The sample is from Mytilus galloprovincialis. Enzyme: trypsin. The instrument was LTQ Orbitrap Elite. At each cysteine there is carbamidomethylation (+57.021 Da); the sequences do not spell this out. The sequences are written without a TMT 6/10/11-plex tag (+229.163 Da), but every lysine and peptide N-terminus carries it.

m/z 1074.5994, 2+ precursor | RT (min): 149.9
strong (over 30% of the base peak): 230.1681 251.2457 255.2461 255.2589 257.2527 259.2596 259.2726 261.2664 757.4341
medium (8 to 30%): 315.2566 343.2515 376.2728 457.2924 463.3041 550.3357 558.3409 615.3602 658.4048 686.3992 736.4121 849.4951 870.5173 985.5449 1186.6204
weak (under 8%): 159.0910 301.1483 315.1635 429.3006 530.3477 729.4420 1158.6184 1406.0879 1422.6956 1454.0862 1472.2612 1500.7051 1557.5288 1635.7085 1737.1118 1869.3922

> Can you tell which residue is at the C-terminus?
Lysine, symbol K.

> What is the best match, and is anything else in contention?
LNTGAAIDSNLIWSSK (very high)

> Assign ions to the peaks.
159.0910 imm W | 230.1681 cleaved tag | 301.1483 internal TGAA | 315.1635 internal SNL | 315.2566 a1 | 343.2515 b1 | 376.2728 y1 | 429.3006 a2 | 457.2924 b2 | 463.3041 y2 | 530.3477 a3 | 550.3357 y3 | 558.3409 b3 | 615.3602 b4 | 658.4048 a5 | 686.3992 b5 | 729.4420 a6 | 736.4121 y4 | 757.4341 b6 | 849.4951 y5 | 870.5173 b7 | 985.5449 b8 | 1158.6184 a10 | 1186.6204 b10

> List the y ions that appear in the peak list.
y1, y2, y3, y4 and y5.

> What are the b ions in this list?
b1, b2, b3, b4, b5, b6, b7, b8 and b10.

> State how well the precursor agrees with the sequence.
-7.0 ppm, based on a calculated m/z of 1074.6069.

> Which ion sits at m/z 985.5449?
m/z 985.5449 is b8: the first 8 residues (LNTGAAID), charge 1+.